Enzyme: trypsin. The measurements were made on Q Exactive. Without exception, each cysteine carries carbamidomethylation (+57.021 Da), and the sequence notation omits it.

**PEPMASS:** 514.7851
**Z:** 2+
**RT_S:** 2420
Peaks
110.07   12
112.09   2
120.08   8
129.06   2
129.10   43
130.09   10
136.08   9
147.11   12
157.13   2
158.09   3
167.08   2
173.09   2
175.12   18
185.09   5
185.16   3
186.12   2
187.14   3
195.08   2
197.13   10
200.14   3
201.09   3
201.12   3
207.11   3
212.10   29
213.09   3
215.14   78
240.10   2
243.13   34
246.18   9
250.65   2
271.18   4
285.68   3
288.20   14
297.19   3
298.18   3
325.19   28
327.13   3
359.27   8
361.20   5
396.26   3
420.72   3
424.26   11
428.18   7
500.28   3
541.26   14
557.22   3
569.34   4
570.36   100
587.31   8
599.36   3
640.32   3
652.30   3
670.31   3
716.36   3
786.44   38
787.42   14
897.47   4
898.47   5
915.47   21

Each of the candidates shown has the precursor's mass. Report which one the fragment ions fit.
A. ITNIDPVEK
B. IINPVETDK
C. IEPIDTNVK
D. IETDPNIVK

Answer: D

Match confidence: confident, 99%
Peaks accounted for: 129.10 y1-H2O+; 130.09 y1-NH3+; 147.11 y1+; 185.09 internal DP-CO; 212.10 internal PN; 213.09 internal DP; 215.14 a2+; 243.13 b2+; 246.18 y2+; 285.68 y5++; 325.19 internal PNI; 327.13 internal DPN; 359.27 y3+; 424.26 internal PNIV; 428.18 internal TDPN; 570.36 y5+; 652.30 b6-H2O+; 670.31 b6+; 786.44 y7+; 897.47 y8-H2O+; 898.47 y8-H2O+ isotope; 915.47 y8+